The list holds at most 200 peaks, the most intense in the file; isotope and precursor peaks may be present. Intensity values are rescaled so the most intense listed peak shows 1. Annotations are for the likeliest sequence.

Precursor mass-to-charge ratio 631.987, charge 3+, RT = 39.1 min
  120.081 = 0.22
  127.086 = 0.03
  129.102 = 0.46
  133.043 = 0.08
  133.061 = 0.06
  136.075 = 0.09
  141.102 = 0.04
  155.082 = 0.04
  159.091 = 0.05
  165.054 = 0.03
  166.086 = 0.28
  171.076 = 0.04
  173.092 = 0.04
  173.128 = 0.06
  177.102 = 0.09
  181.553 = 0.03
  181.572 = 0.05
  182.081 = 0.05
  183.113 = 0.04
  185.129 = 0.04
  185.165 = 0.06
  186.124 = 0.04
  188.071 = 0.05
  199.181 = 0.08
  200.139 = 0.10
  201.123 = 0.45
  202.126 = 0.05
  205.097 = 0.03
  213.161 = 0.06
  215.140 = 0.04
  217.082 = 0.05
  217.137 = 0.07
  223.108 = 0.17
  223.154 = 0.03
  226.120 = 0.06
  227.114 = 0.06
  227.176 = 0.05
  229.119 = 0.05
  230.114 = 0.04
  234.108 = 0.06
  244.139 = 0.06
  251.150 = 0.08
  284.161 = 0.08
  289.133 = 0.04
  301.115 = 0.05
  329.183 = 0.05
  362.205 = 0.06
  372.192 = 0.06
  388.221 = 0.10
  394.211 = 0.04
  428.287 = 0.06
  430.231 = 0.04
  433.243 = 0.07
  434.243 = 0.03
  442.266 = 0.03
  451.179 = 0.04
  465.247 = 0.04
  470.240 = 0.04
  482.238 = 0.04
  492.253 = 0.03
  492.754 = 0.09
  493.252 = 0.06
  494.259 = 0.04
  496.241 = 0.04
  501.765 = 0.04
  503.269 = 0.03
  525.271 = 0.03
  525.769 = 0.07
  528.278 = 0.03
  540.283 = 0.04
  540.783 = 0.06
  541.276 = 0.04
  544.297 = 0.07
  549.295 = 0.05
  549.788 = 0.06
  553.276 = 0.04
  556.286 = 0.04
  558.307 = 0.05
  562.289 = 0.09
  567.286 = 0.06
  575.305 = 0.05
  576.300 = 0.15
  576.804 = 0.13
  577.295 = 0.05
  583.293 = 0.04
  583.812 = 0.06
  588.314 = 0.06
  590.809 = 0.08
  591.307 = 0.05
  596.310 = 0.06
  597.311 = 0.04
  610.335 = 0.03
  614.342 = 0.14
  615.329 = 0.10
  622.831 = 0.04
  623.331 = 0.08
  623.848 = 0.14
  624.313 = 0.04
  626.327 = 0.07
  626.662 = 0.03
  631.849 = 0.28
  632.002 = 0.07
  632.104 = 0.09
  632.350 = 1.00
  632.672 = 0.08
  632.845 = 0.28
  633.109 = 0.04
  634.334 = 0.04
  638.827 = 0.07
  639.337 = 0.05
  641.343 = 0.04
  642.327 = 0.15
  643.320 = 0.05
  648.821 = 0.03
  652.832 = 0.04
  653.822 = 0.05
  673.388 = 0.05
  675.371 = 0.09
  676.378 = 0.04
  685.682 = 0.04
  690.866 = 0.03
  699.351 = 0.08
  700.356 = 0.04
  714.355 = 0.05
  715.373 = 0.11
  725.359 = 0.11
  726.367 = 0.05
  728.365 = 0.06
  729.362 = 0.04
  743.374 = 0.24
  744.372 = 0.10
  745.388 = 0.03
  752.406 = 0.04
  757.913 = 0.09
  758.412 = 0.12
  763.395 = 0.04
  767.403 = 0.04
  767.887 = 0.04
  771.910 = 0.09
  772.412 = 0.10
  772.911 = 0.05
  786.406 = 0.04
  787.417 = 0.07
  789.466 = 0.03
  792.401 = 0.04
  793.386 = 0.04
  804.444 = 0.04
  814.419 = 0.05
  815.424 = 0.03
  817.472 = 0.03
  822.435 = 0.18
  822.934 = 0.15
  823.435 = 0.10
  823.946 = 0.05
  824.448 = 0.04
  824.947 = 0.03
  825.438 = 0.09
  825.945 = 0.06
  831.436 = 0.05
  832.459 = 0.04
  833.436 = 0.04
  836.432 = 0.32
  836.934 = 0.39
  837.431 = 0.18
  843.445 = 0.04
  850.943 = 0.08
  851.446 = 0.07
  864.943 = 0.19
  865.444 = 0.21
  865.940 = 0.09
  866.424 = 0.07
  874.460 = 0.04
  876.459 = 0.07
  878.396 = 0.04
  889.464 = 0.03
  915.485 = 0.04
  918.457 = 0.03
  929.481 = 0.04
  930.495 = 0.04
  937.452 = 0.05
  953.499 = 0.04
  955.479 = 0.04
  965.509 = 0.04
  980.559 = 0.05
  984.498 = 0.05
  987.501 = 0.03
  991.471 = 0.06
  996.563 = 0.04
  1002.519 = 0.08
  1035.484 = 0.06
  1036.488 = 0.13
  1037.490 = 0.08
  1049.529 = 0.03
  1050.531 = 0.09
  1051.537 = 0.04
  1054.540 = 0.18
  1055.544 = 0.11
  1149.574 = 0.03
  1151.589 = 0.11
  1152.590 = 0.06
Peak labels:
ion	m/z
imm. F	120.081
y1	166.086
y2-H2O	205.097
y2	223.108
b2-NH3	227.114
b2	244.139
b7++	372.192
b4	470.240
b5-H2O	553.276
y11-H2O++	567.286
y11++	576.300
y11++ isotope	576.804
b11++	590.809
b11++ isotope	591.307
b6-H2O	624.313
b12++	639.337
b6	642.327
y13-NH3++	653.822
y7	714.355
a7	715.373
b7-H2O	725.359
b7-H2O isotope	726.367
b7	743.374
b7 isotope	744.372
b15-NH3++	763.395
b15++	771.910
b15++ isotope	772.412
b15++ 2nd isotope	772.911
b16++	836.432
b16++ isotope	836.934
b16++ 2nd isotope	837.431
b17++	864.943
b17++ isotope	865.444
b17++ 2nd isotope	865.940
y10	1054.540
y10 isotope	1055.544
y11	1151.589
y11 isotope	1152.590
Potential peptides:
1. SRPETATPPSRPPPAEGF	confident
Formula: C83H128N24O27 | Backbone bonds with an ion: 10 of 17 | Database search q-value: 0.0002 | From protein: Acyl-coenzyme A diphosphatase NUDT19 (NUDT19, A8MXV4) | Residues: 25-42 | Precursor neutral mass: 1892.939 Da | Order not fixed by the main ion series: S1-R2, P3-E4, T5-A6, P9-R11, P13-A15

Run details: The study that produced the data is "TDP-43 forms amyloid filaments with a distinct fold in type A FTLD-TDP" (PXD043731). Organism(s): Homo sapiens. The proteins were cleaved with chymotrypsin. Setup: Orbitrap Eclipse, HCD.